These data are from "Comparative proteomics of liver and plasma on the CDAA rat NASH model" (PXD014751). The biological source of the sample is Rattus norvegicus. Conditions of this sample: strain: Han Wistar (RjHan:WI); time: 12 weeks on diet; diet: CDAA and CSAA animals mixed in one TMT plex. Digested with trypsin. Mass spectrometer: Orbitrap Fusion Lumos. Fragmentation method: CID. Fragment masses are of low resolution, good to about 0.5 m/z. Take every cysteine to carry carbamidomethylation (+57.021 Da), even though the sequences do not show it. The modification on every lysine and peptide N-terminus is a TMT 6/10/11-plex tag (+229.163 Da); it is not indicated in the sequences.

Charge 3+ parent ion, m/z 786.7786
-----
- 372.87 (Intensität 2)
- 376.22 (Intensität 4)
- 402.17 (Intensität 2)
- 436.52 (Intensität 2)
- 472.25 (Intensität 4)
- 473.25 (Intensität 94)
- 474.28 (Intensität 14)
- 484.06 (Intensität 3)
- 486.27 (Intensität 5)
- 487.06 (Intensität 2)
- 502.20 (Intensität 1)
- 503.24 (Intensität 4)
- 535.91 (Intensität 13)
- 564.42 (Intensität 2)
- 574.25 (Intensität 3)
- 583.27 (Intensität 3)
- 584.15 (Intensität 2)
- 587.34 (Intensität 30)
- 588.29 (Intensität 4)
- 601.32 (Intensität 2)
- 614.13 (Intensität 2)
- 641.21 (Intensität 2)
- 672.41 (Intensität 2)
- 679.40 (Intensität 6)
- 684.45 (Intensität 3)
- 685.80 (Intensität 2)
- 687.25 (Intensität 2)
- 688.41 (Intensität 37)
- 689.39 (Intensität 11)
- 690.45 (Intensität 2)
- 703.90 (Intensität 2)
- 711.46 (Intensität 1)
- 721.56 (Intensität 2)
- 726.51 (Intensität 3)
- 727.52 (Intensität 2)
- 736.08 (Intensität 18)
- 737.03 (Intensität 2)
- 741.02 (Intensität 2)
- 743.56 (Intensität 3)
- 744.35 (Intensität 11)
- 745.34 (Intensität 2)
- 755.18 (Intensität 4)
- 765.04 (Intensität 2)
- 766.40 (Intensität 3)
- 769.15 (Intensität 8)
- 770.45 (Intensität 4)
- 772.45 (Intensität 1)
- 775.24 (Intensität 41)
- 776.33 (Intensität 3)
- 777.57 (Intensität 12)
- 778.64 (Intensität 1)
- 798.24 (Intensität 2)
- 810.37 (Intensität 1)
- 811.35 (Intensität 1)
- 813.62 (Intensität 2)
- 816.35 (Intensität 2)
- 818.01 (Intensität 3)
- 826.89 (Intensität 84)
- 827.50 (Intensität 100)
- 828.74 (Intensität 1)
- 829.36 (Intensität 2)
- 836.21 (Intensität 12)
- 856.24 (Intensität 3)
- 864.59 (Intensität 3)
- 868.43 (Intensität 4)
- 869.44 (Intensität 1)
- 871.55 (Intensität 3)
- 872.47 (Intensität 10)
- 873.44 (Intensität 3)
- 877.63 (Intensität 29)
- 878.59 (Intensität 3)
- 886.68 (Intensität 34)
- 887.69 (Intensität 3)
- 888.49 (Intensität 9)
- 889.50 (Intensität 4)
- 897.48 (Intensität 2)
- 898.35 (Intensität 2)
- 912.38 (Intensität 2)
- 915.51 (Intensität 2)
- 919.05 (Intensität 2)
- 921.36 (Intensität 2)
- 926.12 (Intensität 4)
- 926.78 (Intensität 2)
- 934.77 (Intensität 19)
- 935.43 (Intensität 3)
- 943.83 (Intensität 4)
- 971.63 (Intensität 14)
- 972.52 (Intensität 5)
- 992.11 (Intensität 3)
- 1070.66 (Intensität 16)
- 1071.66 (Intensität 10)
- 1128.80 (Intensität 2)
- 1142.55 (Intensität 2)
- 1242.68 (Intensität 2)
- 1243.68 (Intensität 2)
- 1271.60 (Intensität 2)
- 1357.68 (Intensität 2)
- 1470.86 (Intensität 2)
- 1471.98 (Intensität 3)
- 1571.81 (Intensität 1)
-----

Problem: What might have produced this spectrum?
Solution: TATAGIQVVGDDLTVTNPK
Confidence in the match: 0.99

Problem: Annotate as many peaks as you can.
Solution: 376.22 is y1; 473.25 is y2; 474.28 is y2 13C; 503.24 is b3; 535.91 is b9++; 564.42 is b10++; 574.25 is b4; 587.34 is y3; 588.29 is y3 13C; 679.40 is b12++; 688.41 is y4; 689.39 is y4 13C; 736.08 is b13++; 744.35 is b6 or y12++; 770.45 is y5-NH3; 777.57 is b14-H2O++; 826.89 is b15-H2O++; 836.21 is b15++; 864.59 is y14++; 871.55 is y6-NH3; 872.47 is b7; 873.44 is b7 13C; 877.63 is b16-H2O++; 886.68 is b16++; 888.49 is y6; 889.50 is y6 13C; 934.77 is b17-H2O++; 971.63 is b8; 972.52 is b8 13C; 992.11 is b18++; 1070.66 is b9; 1071.66 is b9 13C; 1242.68 is b11; 1243.68 is b11 13C; 1357.68 is b12; 1470.86 is b13; 1571.81 is b14

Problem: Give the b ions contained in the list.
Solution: b3, b4, b7, b8, b9, b10, b11, b12, b13, b14, b15, b16 and b18.